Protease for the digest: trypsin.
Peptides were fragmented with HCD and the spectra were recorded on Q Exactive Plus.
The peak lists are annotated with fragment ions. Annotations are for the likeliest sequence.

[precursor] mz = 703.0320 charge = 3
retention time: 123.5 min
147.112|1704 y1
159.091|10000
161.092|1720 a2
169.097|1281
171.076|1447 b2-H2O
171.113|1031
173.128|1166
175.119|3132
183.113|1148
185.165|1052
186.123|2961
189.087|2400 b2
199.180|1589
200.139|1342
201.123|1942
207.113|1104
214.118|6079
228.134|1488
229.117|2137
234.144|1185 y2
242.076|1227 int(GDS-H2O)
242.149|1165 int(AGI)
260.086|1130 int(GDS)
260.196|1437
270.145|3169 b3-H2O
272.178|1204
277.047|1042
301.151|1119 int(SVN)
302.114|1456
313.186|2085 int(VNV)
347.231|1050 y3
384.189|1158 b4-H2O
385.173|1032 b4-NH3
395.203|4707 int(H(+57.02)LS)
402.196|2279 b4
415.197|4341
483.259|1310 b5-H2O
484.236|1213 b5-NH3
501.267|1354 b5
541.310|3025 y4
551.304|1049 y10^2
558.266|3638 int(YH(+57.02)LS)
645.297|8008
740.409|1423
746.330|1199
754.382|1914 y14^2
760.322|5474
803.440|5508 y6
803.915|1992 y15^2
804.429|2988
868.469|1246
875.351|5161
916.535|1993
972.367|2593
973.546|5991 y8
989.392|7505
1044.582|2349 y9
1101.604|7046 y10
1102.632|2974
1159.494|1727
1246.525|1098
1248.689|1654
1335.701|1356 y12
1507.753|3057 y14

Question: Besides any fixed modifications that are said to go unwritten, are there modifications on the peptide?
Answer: Yes, carbamidomethylation on H17.

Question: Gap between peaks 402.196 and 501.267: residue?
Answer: A difference of 99.071 is observed; it matches valine (V), residue mass 99.068.

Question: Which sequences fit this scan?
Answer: TSVNVVGDSFGAGIVYH(+57.02)LSK, 90%

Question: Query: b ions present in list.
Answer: b2, b4 and b5.

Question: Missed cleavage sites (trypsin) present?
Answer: No missed sites.

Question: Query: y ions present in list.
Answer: y1, y2, y3, y4, y6, y8, y9, y10, y12, y14 and y15.

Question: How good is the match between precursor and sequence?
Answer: Theory gives m/z 703.0321; the error is then -0.2 ppm.